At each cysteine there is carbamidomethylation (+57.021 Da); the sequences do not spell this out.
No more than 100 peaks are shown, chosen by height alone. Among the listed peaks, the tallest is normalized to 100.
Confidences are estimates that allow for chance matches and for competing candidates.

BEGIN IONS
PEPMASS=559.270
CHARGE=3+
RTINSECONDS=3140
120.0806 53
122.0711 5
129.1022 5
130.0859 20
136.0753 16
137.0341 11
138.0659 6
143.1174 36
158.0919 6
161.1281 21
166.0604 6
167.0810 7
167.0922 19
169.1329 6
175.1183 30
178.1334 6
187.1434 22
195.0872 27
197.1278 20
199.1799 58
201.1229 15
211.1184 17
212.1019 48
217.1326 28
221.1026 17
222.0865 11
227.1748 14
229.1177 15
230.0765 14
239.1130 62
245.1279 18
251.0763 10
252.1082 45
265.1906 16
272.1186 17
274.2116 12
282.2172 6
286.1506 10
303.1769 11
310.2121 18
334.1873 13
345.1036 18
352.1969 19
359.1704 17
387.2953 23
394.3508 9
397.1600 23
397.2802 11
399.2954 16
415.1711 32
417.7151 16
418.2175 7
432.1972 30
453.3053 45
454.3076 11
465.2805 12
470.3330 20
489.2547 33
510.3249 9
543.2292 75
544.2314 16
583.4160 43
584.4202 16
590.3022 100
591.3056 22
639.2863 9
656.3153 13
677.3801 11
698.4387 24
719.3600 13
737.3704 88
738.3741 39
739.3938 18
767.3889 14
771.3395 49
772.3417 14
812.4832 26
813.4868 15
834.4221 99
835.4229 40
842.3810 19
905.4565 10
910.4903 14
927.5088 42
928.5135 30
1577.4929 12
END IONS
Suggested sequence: HNYQLDAPFTWQR [confident]
Mods: none; Bonds covered: 11 of 12; From protein: MHC class II (BoLA-DQB, Q30311); Location: 113-125
Ion assignments:
175.1183  y1 +R
303.1769  y2 +Q
489.2547  y3 +W
245.1279  y3^2
590.3022  y4 +T
737.3704  y5 +F
834.4221  y6 +P
417.7151  y6^2
905.4565  y7 +A
252.1082  b2 +HN
415.1711  b3 +Y
543.2292  b4 +Q
272.1186  b4^2
656.3153  b5 +L
771.3395  b6 +D
842.3810  b7 +A
158.0919  y1-NH3
286.1506  y2-NH3
719.3600  y5-H2O
397.1600  b3-H2O
639.2863  b5-NH3
201.1229  internal LD-CO
229.1177  internal LD
120.0806  Imm-F
136.0753  Imm-Y
418.2175  y6^2 iso1
544.2314  b4 iso1
591.3056  y4 iso1
738.3741  y5 iso1
772.3417  b6 iso1
835.4229  y6 iso1

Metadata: Species: Bos taurus. Sample conditions: strain: TBL20 (BL20 infected with Theileria annulata Hissar); material: extracellular vesicles from culture supernatant; treatment: Theileria annulata infection; time: 12 hours conditioning; medium: RPMI with 20% EV-depleted fetal calf serum; extract: ultracentrifugation EV pellet, tryptic digest. The digestion used trypsin. Spectra from Q Exactive.